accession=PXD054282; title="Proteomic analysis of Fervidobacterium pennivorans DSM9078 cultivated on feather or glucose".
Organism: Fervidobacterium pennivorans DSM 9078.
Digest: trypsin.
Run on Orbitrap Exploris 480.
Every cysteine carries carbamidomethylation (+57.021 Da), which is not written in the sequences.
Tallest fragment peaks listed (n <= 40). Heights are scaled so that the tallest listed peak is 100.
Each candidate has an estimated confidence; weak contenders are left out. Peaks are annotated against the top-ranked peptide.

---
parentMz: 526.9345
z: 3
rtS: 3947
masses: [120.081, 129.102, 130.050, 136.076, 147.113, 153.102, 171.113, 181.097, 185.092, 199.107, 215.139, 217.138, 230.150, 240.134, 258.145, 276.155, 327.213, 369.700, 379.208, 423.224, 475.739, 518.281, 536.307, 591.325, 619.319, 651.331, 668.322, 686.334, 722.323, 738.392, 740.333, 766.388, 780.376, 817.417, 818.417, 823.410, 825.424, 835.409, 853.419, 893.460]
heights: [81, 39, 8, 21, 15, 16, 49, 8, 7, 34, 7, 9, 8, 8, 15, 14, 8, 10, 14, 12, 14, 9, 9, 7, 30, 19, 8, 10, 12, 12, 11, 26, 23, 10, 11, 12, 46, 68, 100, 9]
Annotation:
147.11 → y1 +K
276.16 → y2 +E
423.22 → y3 +F
536.31 → y4 +L
651.33 → y5 +D
780.38 → y6 +E
893.46 → y7 +L
230.15 → b2 +TK
686.33 → b6
129.10 → y1-H2O
258.15 → y2-H2O
668.32 → b6-H2O
120.08 → immonium F
First choice: TKTPEELEDLFEK [0.99]
From protein: Ribosomal protein uS12 methylthiotransferase RimO (rimO, H9UDW7); Position in protein: 271-283; Organism: Fervidobacterium pennivorans; Neutral mass: 1577.782 Da; Order not fixed by the main ion series: T1-K2, T3-E6